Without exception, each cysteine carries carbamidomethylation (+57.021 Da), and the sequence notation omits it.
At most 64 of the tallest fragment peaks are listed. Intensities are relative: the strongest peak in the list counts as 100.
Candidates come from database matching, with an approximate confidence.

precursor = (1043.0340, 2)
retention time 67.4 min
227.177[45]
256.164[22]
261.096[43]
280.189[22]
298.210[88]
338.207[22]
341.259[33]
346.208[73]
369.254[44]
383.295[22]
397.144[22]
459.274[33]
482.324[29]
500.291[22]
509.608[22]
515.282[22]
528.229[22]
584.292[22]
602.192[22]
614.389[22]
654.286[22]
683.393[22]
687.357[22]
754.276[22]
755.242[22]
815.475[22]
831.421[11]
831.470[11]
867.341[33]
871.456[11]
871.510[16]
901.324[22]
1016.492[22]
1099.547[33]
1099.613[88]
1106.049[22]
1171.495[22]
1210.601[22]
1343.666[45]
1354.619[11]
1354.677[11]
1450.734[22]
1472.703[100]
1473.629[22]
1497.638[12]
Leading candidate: LLAALMEDEGGNGNQLLGAAK
Est. probability: 0.90
Molecular formula: C88H149N25O31S; Precursor error: -1.8 ppm; Intensity explained: 42%; Order not shown by the fragments: L5-M6, D8-E9, G10-N12, G13-L17, G18-K21
Ions assigned: 227.177 -> b_2, 298.210 -> b_3, 341.259 -> a_4, 346.208 -> y_4, 369.254 -> b_4, 871.510 -> y_9, 1099.613 -> y_12, 1210.601 -> y_13-H2O, 1343.666 -> y_14, 1472.703 -> y_15

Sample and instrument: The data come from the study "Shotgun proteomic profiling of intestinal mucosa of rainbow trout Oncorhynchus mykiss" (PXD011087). The sample comes from Oncorhynchus mykiss. Experimental condition: material: posterior intestinal mucosa; treatment: mock exposure (sterile tryptic soya broth); time: 3 days post exposure; extract: FASP tryptic digest. Proteolysis was carried out with trypsin. Acquisition instrument: TripleTOF 5600.